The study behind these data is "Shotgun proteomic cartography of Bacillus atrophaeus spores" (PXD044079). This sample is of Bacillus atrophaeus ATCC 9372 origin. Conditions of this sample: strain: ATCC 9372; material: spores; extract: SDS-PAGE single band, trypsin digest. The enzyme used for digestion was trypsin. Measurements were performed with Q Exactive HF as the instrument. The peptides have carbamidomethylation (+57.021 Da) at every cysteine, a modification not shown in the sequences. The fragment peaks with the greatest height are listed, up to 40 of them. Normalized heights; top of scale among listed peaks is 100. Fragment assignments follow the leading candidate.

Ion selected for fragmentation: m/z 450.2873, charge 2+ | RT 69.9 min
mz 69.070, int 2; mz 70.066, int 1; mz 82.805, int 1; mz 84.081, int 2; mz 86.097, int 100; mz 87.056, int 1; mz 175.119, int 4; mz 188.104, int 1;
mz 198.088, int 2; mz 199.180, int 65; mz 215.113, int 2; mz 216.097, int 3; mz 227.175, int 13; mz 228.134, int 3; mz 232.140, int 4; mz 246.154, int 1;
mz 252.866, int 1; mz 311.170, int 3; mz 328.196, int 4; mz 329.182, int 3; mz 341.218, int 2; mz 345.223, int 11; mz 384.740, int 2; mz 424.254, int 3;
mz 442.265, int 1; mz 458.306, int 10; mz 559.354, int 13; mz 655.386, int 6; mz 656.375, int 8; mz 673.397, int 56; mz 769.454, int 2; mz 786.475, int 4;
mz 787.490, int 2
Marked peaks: 175.119 (y1 +R); 232.140 (y2 +G); 345.223 (y3 +L); 458.306 (y4 +I); 559.354 (y5 +T); 673.397 (y6 +N); 786.475 (y7 +I); 227.175 (b2 +II); 341.218 (b3 +N); 442.265 (b4 +T); 215.113 (y2-NH3); 328.196 (y3-NH3); 655.386 (y6-H2O); 656.375 (y6-NH3); 769.454 (y7-NH3); 384.740 (y7-H2O^2); 424.254 (b4-H2O); 199.180 (a2); 188.104 (internal NT-CO); 198.088 (internal NT-H2O); 216.097 (internal NT); 228.134 (internal IN); 311.170 (internal INT-H2O); 329.182 (internal INT); 86.097 (immonium L/I); 87.056 (immonium N)
Ranked matches:
#1 IINTILGR, probability 99%
Theoretical neutral mass: 898.5600 Da
Error: +0.1 ppm
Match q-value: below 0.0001
Protein match: L-lysine N6-monooxygenase MbtG (BATR1942_02540, A0ABM5LUN7)
Residues: 402-409